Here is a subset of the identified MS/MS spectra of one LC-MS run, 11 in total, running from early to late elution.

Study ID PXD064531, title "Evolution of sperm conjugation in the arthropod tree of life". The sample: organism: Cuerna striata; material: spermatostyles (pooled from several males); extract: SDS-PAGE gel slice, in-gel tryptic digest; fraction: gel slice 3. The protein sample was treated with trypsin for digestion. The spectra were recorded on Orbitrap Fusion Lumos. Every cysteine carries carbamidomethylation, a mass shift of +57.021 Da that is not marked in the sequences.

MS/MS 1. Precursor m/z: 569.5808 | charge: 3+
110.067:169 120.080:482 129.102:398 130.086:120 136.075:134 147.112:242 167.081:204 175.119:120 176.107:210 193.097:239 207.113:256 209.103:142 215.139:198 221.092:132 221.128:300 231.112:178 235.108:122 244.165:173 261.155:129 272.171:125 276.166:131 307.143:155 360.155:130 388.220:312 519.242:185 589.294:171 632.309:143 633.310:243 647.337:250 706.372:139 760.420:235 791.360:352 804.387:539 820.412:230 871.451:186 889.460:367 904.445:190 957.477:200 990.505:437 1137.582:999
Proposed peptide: EMEASSDHNTSLETR
Conf.: high
Alternatives: nothing close
Fragment assignments: 175.119 is y1; 276.166 is y2; 706.372 is y6; 820.412 is y7; 957.477 is y8
Apparently also in the isolation window: FTELKEENK (2+, m/z 569.29): 147.112 is y1; 261.155 is y2; 519.242 is y4; 647.337 is y5; 760.420 is y6; 889.460 is y7; 990.505 is y8

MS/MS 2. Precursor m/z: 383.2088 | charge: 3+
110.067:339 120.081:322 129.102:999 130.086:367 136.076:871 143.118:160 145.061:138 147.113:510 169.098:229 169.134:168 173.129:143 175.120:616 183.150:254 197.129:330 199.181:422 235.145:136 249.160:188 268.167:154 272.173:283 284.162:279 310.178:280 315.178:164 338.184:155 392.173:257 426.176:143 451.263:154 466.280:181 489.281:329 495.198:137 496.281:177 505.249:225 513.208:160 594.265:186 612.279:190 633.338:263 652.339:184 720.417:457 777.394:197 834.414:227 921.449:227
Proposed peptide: LLSGSGHSVYK
Conf.: very high
Alternatives: nothing close
Fragment assignments: 129.102 is y1-H2O; 130.086 is y1-NH3; 136.076 is Imm-Y; 147.113 is y1; 199.181 is a2; 310.178 is y2; 496.281 is y4; 633.338 is y5; 652.339 is b7; 777.394 is y7; 834.414 is y8; 921.449 is y9

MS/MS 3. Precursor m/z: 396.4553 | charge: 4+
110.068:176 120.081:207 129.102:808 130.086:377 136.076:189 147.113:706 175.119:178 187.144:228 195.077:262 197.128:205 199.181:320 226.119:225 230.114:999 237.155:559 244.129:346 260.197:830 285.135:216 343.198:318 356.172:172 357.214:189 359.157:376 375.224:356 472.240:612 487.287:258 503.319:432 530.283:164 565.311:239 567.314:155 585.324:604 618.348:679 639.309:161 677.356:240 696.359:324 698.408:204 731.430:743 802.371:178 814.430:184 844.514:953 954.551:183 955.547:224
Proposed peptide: FHAAAVAIYHEEPK
Conf.: high
Alternatives: nothing close
Fragment assignments: 120.081 is Imm-F; 129.102 is y1-H2O; 130.086 is y1-NH3; 136.076 is Imm-Y; 147.113 is y1; 285.135 is b2; 356.172 is b3; 639.309 is y5; 802.371 is y6

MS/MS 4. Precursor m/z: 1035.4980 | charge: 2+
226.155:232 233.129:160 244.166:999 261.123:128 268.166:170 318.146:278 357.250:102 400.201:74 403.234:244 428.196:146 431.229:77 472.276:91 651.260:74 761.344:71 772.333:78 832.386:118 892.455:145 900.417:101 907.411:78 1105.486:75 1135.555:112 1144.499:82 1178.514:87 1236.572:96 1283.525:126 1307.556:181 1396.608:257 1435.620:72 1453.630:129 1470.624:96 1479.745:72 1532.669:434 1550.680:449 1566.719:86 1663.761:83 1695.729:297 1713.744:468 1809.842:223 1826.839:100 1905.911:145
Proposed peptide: YPGLCTNEKDEYKDIPK
Conf.: very high
Alternatives: nothing close
Fragment assignments: 226.155 is y2-H2O; 233.129 is a2; 244.166 is y2; 261.123 is b2; 268.166 is int. PGL; 318.146 is b3; 357.250 is y3; 403.234 is a4; 428.196 is int. PGLC; 431.229 is b4; 472.276 is y4; 1178.514 is b10; 1307.556 is b11; 1470.624 is b12; 1479.745 is y12; 1695.729 is b14-H2O; 1713.744 is b14; 1826.839 is b15

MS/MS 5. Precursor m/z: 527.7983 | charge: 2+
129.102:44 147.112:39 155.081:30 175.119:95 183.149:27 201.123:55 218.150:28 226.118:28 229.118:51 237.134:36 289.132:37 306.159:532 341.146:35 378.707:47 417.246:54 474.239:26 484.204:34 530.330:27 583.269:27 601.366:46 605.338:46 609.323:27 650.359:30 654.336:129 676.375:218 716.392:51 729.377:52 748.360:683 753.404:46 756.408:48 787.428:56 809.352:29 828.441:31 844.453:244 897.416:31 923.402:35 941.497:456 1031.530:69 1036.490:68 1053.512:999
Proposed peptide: LPGADAIGAAAK
Conf.: very high
Alternatives: nothing close
Fragment assignments: 129.102 is y1-H2O; 147.112 is y1; 183.149 is a2; 201.123 is y2-NH3; 218.150 is y2; 226.118 is int. PGA; 341.146 is int. PGAD; 417.246 is y5; 530.330 is y6; 601.366 is y7; 716.392 is y8; 787.428 is y9; 844.453 is y10; 941.497 is y11

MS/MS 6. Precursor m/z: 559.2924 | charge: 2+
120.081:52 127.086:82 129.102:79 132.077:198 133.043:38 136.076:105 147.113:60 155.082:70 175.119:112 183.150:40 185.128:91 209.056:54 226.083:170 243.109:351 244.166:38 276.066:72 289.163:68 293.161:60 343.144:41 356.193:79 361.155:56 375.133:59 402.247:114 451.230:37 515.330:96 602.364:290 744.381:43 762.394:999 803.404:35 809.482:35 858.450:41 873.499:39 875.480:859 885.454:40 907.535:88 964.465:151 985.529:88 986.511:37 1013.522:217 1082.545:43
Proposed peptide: NQICSIINR
Conf.: very high
Alternatives: nothing close
Fragment assignments: 133.043 is Imm-C(cam); 175.119 is y1; 226.083 is b2-NH3; 243.109 is b2; 289.163 is y2; 343.144 is int. ICS-H2O; 356.193 is b3; 361.155 is int. ICS; 402.247 is y3; 515.330 is y4; 602.364 is y5; 744.381 is y6-H2O; 762.394 is y6; 858.450 is y7-NH3; 875.480 is y7; 985.529 is y8-H2O; 986.511 is y8-NH3

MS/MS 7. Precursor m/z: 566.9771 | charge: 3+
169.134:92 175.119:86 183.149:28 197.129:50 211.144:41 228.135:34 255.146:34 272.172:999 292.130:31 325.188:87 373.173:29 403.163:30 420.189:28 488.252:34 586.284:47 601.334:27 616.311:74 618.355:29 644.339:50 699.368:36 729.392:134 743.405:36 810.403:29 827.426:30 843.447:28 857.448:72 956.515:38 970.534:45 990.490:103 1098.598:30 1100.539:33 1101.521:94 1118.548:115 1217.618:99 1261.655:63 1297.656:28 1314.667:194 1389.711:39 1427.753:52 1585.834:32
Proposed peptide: IPVQYQINVEKDPR
Conf.: very high
Alternatives: nothing close
Fragment assignments: 169.134 is int. PV-CO; 175.119 is y1; 183.149 is a2; 197.129 is int. PV; 211.144 is b2; 228.135 is int. VQ; 255.146 is y2-NH3; 272.172 is y2; 292.130 is int. QY; 325.188 is int. PVQ; 373.173 is int. EKD; 420.189 is int. QYQ; 488.252 is int. PVQY; 601.334 is b5; 616.311 is int. PVQYQ; 644.339 is y5; 729.392 is b6; 743.405 is y6; 857.448 is y7; 956.515 is b8; 970.534 is y8; 1098.598 is y9; 1261.655 is y10; 1389.711 is y11; 1427.753 is b12; 1585.834 is y13

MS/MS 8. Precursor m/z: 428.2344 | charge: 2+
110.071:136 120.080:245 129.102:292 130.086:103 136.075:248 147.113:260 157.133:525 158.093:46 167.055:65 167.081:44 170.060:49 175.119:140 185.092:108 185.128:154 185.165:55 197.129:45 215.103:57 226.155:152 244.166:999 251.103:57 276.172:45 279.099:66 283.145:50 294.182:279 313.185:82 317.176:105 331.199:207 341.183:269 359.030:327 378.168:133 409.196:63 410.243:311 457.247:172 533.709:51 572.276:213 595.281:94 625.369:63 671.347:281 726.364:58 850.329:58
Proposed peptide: ALVDYFK
Conf.: very high
Alternatives: nothing close
Fragment assignments: 120.080 is Imm-F; 129.102 is y1-H2O; 130.086 is y1-NH3; 136.075 is Imm-Y; 147.113 is y1; 157.133 is a2; 185.128 is b2; 276.172 is y2-H2O; 294.182 is y2; 378.168 is int. VDY; 457.247 is y3; 572.276 is y4; 671.347 is y5

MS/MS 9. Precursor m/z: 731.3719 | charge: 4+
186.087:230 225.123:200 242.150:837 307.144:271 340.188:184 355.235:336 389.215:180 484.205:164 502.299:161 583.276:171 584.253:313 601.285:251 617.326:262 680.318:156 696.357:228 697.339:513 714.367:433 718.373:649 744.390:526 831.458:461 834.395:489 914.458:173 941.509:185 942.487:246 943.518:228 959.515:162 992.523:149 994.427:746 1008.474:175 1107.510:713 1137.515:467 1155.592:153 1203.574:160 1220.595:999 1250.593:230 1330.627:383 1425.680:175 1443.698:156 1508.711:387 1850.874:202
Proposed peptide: EDKEVLPEVDKEFYEIQITDLNQK
Conf.: high
Alternatives: nothing close
Fragment assignments: 340.188 is int. LPE; 355.235 is int. IQI; 389.215 is y3; 484.205 is b4-H2O; 502.299 is y4; 583.276 is b5-H2O; 584.253 is b5-NH3; 601.285 is b5; 617.326 is y5; 696.357 is b6-H2O; 697.339 is b6-NH3; 714.367 is b6; 718.373 is y6; 831.458 is y7; 941.509 is y8-H2O; 959.515 is y8; 1850.874 is b15

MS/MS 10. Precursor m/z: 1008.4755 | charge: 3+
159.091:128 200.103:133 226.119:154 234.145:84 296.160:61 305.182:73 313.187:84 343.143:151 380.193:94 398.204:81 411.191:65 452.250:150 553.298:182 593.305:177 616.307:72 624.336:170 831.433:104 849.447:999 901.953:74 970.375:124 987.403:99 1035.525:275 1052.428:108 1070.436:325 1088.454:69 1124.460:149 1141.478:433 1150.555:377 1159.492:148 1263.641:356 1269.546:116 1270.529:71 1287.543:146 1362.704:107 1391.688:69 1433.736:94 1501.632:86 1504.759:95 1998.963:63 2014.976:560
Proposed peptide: QAIDDDSNQTAQMTAAVLDWPQATFASK
Conf.: very high
Alternatives: nothing close
Fragment assignments: 159.091 is Imm-W; 200.103 is b2; 226.119 is int. PQ; 234.145 is y2; 296.160 is b3-NH3; 305.182 is y3; 313.187 is b3; 398.204 is int. PQAT; 411.191 is b4-NH3; 452.250 is y4; 553.298 is y5; 616.307 is int. PQATFA; 624.336 is y6; 831.433 is y8-H2O; 849.447 is y8; 970.375 is b9-NH3; 987.403 is b9; 1035.525 is y9; 1070.436 is b10-H2O; 1088.454 is b10; 1141.478 is b11-H2O; 1150.555 is y10; 1159.492 is b11; 1263.641 is y11; 1269.546 is b12-H2O; 1270.529 is b12-NH3; 1287.543 is b12; 1362.704 is y12; 1433.736 is y13; 1501.632 is b14-H2O

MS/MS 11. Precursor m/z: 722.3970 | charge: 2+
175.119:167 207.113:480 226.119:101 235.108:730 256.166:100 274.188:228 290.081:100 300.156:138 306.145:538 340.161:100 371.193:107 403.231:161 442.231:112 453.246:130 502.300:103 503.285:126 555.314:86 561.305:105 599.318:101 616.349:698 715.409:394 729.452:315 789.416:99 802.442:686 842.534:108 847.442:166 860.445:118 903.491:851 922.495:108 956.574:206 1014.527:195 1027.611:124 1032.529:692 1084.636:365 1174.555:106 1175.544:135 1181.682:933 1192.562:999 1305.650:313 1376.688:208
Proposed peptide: DFPGANIILNELK
Conf.: very high
Alternatives: nothing close
Fragment assignments: 226.119 is int. PGA; 235.108 is a2; 340.161 is int. PGAN; 453.246 is int. PGANI; 503.285 is y4; 729.452 is y6; 842.534 is y7; 956.574 is y8; 1027.611 is y9; 1084.636 is y10; 1181.682 is y11